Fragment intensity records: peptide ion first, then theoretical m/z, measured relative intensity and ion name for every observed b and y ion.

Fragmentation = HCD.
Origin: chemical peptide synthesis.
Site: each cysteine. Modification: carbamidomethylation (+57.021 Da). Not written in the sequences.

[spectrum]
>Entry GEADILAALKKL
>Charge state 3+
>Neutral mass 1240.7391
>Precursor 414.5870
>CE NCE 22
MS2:
187.071 -- 22 <b2>,
258.108 -- 2 <b3>,
260.197 -- 2 <y2>,
322.229 -- 2 <y6++>,
378.771 -- 5 <y7++>,
388.292 -- 1 <y3>,
435.313 -- 7 <y8++>,
492.826 -- 17 <y9++>,
501.376 -- 2 <y4>,
528.345 -- 100 <y10++>,
572.413 -- 3 <y5>,
643.450 -- 6 <y6>,
756.534 -- 4 <y7>

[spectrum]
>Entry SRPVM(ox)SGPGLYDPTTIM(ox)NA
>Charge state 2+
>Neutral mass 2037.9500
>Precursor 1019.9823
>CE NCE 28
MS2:
204.098 -- 8 <y2>,
244.140 -- 21 <b2>,
351.133 -- 80 <y3>,
440.262 -- 7 <b4>,
464.217 -- 19 <y4>,
565.265 -- 7 <y5>,
587.297 -- 10 <b5>,
638.803 -- 8 <b12++>,
666.313 -- 4 <y6>,
674.329 -- 12 <b6>,
731.350 -- 17 <b7>,
737.853 -- 4 <b14++>,
763.365 -- 46 <y7>,
788.377 -- 12 <b15++>,
844.919 -- 14 <b16++>,
878.392 -- 13 <y8>,
885.425 -- 6 <b9>,
918.437 -- 24 <b17++>,
975.458 -- 9 <b18++>,
976.466 -- 6 <y18++>,
998.509 -- 27 <b10>,
1041.456 -- 6 <y9>,
1161.572 -- 48 <b11>,
1276.599 -- 100 <b12>,
1308.614 -- 5 <y12>,
1474.699 -- 18 <b14>,
1575.747 -- 12 <b15>,
1688.831 -- 23 <b16>

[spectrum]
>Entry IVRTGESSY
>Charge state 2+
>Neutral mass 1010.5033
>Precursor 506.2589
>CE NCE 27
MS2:
182.081 -- 100 <y1>,
213.160 -- 10 <b2>,
269.113 -- 45 <y2>,
328.690 -- 4 <b6++>,
356.145 -- 6 <y3>,
369.261 -- 14 <b3>,
372.206 -- 6 <b7++>,
415.722 -- 7 <b8++>,
470.309 -- 2 <b4>,
527.330 -- 4 <b5>,
643.257 -- 3 <y6>,
656.373 -- 38 <b6>,
743.405 -- 50 <b7>,
799.358 -- 33 <y7>,
830.437 -- 85 <b8>,
898.427 -- 12 <y8>

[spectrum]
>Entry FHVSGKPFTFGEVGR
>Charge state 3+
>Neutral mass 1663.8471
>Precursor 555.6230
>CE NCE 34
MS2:
175.119 -- 11 <y1>,
232.140 -- 4 <y2>,
285.135 -- 100 <b2>,
328.679 -- 1 <b6++>,
331.209 -- 12 <y3>,
377.206 -- 5 <b7++>,
384.203 -- 23 <b3>,
450.740 -- 1 <b8++>,
460.251 -- 5 <y4>,
471.235 -- 4 <b4>,
501.264 -- 4 <b9++>,
505.259 -- 13 <y9++>,
517.273 -- 37 <y5>,
528.257 -- 3 <b5>,
569.306 -- 5 <y10++>,
597.817 -- 7 <y11++>,
641.333 -- 13 <y12++>,
656.352 -- 5 <b6>,
664.341 -- 36 <y6>,
690.867 -- 15 <y13++>,
765.389 -- 40 <y7>,
900.473 -- 1 <b8>,
912.457 -- 15 <y8>,
1009.510 -- 75 <y9>,
1194.627 -- 4 <y11>,
1281.659 -- 2 <y12>

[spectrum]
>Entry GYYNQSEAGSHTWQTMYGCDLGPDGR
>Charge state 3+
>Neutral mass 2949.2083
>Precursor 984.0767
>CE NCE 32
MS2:
175.119 -- 7 <y1>,
221.092 -- 26 <b2>,
232.140 -- 100 <y2>,
384.155 -- 12 <b3>,
444.220 -- 19 <y4>,
498.198 -- 9 <b4>,
501.242 -- 61 <y5>,
555.238 -- 2 <y10++>,
614.326 -- 79 <y6>,
626.257 -- 7 <b5>,
729.353 -- 21 <y7>,
828.351 -- 3 <y14++>,
889.383 -- 20 <y8>,
913.369 -- 4 <b8>,
946.405 -- 93 <y9>,
947.404 -- 35 <y16++>,
990.920 -- 3 <y17++>,
1019.431 -- 7 <y18++>,
1054.949 -- 6 <y19++>,
1109.468 -- 79 <y10>,
1119.471 -- 5 <y20++>,
1162.987 -- 16 <y21++>,
1240.509 -- 32 <y11>,
1284.037 -- 8 <y23++>,
1295.529 -- 5 <b12>,
1341.556 -- 37 <y12>,
1365.569 -- 3 <y24++>,
1469.615 -- 16 <y13>,
1481.608 -- 4 <b13>,
1609.667 -- 3 <b14>,
1655.694 -- 18 <y14>,
1756.742 -- 8 <y15>

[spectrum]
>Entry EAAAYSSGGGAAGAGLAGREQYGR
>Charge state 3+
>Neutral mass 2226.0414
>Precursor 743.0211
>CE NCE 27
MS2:
201.087 -- 7 <b2>,
272.124 -- 13 <b3>,
343.161 -- 10 <b4>,
506.225 -- 4 <b5>,
593.257 -- 1 <b6>,
617.818 -- 3 <y12++>,
653.337 -- 4 <y13++>,
688.855 -- 2 <y14++>,
717.366 -- 5 <y15++>,
745.877 -- 10 <y16++>,
774.387 -- 32 <y17++>,
817.903 -- 44 <y18++>,
852.900 -- 3 <b20++>,
861.419 -- 100 <y19++>,
942.951 -- 56 <y20++>,
978.470 -- 22 <y21++>,
1013.988 -- 8 <y22++>